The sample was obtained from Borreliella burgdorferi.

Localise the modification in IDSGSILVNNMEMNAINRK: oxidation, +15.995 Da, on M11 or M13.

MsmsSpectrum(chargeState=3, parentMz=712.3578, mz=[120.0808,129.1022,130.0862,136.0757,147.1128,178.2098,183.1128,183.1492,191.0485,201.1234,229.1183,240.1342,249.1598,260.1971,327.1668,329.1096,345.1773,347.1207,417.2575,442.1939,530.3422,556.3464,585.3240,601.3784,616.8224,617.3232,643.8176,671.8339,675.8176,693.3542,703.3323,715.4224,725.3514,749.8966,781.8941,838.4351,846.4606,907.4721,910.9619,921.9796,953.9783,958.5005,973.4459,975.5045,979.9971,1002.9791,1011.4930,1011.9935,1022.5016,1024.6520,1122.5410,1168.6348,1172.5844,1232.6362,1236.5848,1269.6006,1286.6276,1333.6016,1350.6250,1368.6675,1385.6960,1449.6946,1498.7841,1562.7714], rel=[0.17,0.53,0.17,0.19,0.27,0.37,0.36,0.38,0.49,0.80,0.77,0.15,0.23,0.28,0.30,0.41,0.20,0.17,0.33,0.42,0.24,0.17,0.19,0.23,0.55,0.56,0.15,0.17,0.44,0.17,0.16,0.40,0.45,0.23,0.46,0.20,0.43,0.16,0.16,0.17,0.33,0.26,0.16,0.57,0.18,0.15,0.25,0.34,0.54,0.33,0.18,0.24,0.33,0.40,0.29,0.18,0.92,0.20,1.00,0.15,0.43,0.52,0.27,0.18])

The answer is M11, corresponding to IDSGSILVNNM[Oxidation]EMNAINRK. The observation of y7 at 846.4606 and y8 at 975.5045 is consistent with M11 and inconsistent with M13.

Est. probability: 98%
Marked peaks:
129.10 → y1-H2O
130.09 → y1-NH3
147.11 → y1
201.12 → a2
229.12 → b2
345.18 → int. SGSI
347.12 → int. DSGS
417.26 → y3
442.19 → b5-H2O
530.34 → y4
601.38 → y5
643.82 → y11-CH4SO++
675.82 → y11++
693.35 → y12-CH4SO++
715.42 → y6
725.35 → y12++
749.90 → y13-CH4SO++
781.89 → y13++
838.44 → y14++
846.46 → y7
921.98 → y17-CH4SO++
953.98 → y17++
975.50 → y8
1002.98 → y18-NH3++
1011.49 → y18++
1011.99 → y18++ iso1
1122.54 → y9
1172.58 → y10-CH4SO
1236.58 → y10
1286.63 → y11-CH4SO
1333.60 → y11-NH3
1350.63 → y11
1385.70 → y12-CH4SO
1449.69 → y12
1498.78 → y13-CH4SO
1562.77 → y13